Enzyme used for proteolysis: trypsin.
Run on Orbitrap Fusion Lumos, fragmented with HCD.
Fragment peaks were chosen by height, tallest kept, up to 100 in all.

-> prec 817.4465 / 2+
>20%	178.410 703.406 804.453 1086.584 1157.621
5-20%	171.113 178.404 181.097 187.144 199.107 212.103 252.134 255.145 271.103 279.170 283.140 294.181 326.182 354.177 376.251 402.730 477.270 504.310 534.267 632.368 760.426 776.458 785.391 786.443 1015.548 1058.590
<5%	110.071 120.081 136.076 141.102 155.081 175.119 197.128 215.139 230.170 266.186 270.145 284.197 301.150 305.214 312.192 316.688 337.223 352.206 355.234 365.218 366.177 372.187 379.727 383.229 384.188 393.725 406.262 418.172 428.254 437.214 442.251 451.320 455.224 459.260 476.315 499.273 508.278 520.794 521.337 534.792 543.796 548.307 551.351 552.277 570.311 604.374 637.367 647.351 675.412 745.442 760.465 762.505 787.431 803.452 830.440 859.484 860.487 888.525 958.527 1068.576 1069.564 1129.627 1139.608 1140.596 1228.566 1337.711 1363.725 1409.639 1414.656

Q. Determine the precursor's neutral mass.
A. Evaluating 2 × (m/z − 1.00728) gives 1632.878 Da.

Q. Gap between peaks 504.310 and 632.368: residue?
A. The observed gap, 128.058, agrees with the residue mass of glutamine (Q), 128.059.

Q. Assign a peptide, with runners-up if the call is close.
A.
#1 (+304.21)-AQQATPGGAAPTIF, probability 99%

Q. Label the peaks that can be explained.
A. 279.170 y2; 477.270 y4; 548.307 y5; 830.440 y9; 376.251 b1; 504.310 b2; 632.368 b3; 703.406 b4; 804.453 b5; 958.527 b7; 1015.548 b8; 1086.584 b9; 1157.621 b10; 459.260 y4-H2O; 786.443 b5-H2O; 787.431 b5-NH3; 1068.576 b9-H2O; 1069.564 b9-NH3; 1139.608 b10-H2O; 1140.596 b10-NH3; 1337.711 b12-H2O; 476.315 a2; 604.374 a3; 675.412 a4; 776.458 a5; 1058.590 a9; 1129.627 a10; 155.081 int PG; 171.113 int TP-CO; 181.097 int TP-H2O; 187.144 int TI-CO; 197.128 int TI-H2O; 199.107 int TP; 212.103 int PGG; 215.139 int TI; 252.134 int ATP-H2O; 270.145 int ATP; 283.140 int PGGA; 294.181 int PTI-H2O; 301.150 int QAT; 312.192 int PTI; 354.177 int PGGAA; 383.229 int APTI; 120.081 immonium F; 305.214 whole tag

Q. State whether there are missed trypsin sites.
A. No site was missed.

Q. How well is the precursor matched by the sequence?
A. A theoretical m/z of 817.4471 puts the error at -0.7 ppm.